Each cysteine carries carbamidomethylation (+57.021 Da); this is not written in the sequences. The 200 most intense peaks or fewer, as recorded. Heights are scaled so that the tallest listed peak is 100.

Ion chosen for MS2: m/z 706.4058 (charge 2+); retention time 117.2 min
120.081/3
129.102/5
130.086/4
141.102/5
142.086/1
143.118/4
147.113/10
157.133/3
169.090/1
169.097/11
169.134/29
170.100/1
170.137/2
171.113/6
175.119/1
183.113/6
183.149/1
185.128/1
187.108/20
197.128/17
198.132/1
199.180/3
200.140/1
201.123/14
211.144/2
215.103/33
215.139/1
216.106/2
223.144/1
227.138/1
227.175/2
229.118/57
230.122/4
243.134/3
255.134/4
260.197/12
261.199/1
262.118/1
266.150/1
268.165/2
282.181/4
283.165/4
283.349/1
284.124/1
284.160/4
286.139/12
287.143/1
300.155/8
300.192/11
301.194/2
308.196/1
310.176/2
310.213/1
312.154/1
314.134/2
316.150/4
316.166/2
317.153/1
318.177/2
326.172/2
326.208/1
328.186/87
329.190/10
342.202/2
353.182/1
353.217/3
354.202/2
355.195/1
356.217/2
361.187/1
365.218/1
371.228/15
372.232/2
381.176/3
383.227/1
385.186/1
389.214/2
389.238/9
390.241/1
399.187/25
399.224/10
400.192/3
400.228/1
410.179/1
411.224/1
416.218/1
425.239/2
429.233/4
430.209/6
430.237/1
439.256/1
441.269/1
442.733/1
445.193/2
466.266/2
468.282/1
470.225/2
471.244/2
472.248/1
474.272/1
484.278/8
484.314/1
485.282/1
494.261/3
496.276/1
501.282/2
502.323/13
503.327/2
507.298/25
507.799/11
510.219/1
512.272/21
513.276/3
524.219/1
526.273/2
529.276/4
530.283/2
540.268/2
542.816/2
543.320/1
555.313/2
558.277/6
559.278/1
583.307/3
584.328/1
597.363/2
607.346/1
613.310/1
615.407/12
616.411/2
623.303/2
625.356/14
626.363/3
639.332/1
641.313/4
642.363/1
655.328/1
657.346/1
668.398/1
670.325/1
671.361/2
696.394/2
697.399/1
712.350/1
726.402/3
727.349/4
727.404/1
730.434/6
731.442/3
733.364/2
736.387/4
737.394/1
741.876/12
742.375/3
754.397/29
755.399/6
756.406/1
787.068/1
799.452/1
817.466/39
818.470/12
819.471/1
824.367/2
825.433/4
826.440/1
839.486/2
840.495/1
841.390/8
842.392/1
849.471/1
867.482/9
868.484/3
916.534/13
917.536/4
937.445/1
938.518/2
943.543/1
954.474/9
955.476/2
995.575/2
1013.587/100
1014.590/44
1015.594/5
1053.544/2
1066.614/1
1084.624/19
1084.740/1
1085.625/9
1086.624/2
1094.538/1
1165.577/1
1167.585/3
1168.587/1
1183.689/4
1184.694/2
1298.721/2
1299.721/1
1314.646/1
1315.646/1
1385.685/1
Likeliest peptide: LDVAPVSDIIEIK (prob. 99%)
Chemical formula: C64H110N14O21; Intensity explained: 72%
Assignments: y(1) = 147.113, y(2) = 260.197, y(3) = 389.238, y(4) = 502.323, y(5) = 615.407, y(6) = 730.434, y(7) = 817.466, y(8) = 916.534, y(9) = 1013.587, y(9)^2 = 507.298, y(10) = 1084.624, y(10)^2 = 542.816, y(11) = 1183.689, y(12) = 1298.721, b(2) = 229.118, b(3) = 328.186, b(4) = 399.224, b(5) = 496.276, y(1)-18 = 129.102, y(1)-17 = 130.086, y(3)-18 = 371.228, y(4)-18 = 484.314, y(7)-18 = 799.452, y(9)-18 = 995.575, y(10)-18 = 1066.614, b(3)-18 = 310.176, a(2) = 201.123, a(3) = 300.192, a(5) = 468.282, int(AP-28) = 141.102, int(VA-28) = 143.118, int(AP) = 169.097, int(PV-28) = 169.134, int(VA) = 171.113, int(VS) = 187.108, int(PV) = 197.128, int(II-28) = 199.180, int(IE-28) = 215.139, int(II) = 227.175, int(IE) = 243.134, int(PVS-18) = 266.150, int(VAP) = 268.165, int(PVS) = 284.160, int(DVA) = 286.139, int(SDI) = 316.150, int(DII) = 342.202, int(APVS) = 355.195, int(IIE) = 356.217, int(PVSD) = 399.187, int(SDII) = 429.233, int(DIIE) = 471.244, int(PVSDI) = 512.272, int(PVSDII) = 625.356, int(AP)+i = 170.100, int(PV-28)+i = 170.137, int(PV)+i = 198.132, b(2)+i = 230.122, y(2)+i = 261.199, int(DVA)+i = 287.143, a(3)+i = 301.194, int(SDI)+i = 317.153, b(3)+i = 329.190, y(3)-18+i = 372.232, y(3)+i = 390.241, int(PVSD)+i = 400.192, b(4)+i = 400.228, int(SDII)+i = 430.237, int(DIIE)+i = 472.248, y(4)+i = 503.327, y(9)^2+i = 507.799, int(PVSDI)+i = 513.276, y(10)^2+i = 543.320, y(5)+i = 616.411, int(PVSDII)+i = 626.363, y(6)+i = 731.442, y(7)+i = 818.470, y(7)+2i = 819.471, y(8)+i = 917.536, y(9)+i = 1014.590, y(9)+2i = 1015.594, y(10)+i = 1085.625, y(10)+2i = 1086.624, y(11)+i = 1184.694, y(12)+i = 1299.721
Probably co-isolated: DVILPVPAFNVINGGSHAGNK, charge 3, m/z 707.05; its peaks: b(2) = 215.103, y(3) = 318.177, y(4) = 389.214, b(4) = 441.269, y(5) = 526.273, y(7) = 670.325, y(8) = 727.349, y(9) = 841.390, y(10) = 954.474, y(11) = 1053.544, y(12) = 1167.585, y(13) = 1314.646, y(14) = 1385.685

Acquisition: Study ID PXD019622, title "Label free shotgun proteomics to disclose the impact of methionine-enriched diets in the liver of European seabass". Origin (species): Dicentrarchus labrax. Conditions of this sample: material: liver; time: 85 days of feeding. Proteins were subjected to digestion with trypsin. Run on Q Exactive.